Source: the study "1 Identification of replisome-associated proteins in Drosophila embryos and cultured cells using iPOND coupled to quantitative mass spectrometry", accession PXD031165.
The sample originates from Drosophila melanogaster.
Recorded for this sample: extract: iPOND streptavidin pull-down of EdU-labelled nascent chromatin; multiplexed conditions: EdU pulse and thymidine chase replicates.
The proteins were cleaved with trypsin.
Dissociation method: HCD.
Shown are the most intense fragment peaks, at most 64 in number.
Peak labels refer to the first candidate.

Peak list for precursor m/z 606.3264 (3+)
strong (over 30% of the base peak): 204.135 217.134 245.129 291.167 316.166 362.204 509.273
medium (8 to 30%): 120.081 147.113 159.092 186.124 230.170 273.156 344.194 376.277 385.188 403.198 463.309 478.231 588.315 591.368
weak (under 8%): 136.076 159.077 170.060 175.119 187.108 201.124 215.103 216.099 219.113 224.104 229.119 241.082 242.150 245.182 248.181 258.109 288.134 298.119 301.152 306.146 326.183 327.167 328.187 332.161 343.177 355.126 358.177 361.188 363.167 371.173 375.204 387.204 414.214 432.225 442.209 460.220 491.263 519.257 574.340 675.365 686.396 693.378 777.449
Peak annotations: 376.277 y(1) +K(tmt), 463.309 y(2) +S, 591.368 y(3) +Q, 777.449 y(4) +W, 215.103 b(2) +VD, 328.187 b(3) +I, 574.340 y(3)-NH3, 187.108 a(2), 159.092 imm. W, 230.170 cleaved tag
Peptide: VDIIQENVEWQSK(tmt)
Match confidence: moderate
Alternative assignments: none found